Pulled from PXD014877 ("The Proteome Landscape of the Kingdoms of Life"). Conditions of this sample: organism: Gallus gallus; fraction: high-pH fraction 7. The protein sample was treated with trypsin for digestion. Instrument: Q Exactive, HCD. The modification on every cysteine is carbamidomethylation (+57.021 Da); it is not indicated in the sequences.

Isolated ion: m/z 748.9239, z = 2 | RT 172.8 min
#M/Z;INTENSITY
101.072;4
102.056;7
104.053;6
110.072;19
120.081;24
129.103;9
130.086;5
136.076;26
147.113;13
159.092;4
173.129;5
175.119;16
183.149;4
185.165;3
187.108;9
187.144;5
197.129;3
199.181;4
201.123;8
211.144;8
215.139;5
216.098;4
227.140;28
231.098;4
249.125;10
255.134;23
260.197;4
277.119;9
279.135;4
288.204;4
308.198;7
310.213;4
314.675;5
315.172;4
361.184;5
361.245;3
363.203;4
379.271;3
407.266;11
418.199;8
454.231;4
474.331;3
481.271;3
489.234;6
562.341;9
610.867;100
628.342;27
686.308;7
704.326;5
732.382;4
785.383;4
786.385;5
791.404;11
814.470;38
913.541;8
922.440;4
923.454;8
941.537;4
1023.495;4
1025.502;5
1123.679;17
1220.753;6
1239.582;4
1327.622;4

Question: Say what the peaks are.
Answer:
- 610.867: y(11)++
- 814.470: y(7)
- 120.081: imm(F)
- 1123.679: y(10)
- 147.113: y(1)
- 407.266: internal PPLV
- 249.125: a(2)
- 562.341: y(10)++
- 129.103: y(1)-H2O
- 277.119: b(2)
- 211.144: internal PL
- 913.541: y(8)
- 308.198: internal PPL
- 102.056: a(1)
- 130.086: y(1)-NH3
- 187.144: internal IT-CO
- 215.139: internal IT
- 183.149: internal PL-CO
- 310.213: internal PLV
- 101.072: imm(Q)
- 454.231: internal PQDI
- 260.197: y(2)
- 361.245: y(3)
- 197.129: internal VP
- 474.331: y(4)

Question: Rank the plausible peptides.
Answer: {"EFPPLVPQDITLK": 0.99}

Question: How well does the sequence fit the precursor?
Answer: That is an error of +3.1 ppm, since the calculated m/z is 748.9216.

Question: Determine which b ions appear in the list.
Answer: b2.

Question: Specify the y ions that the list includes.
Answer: y1, y2, y3, y4, y7, y8, y10 and y11.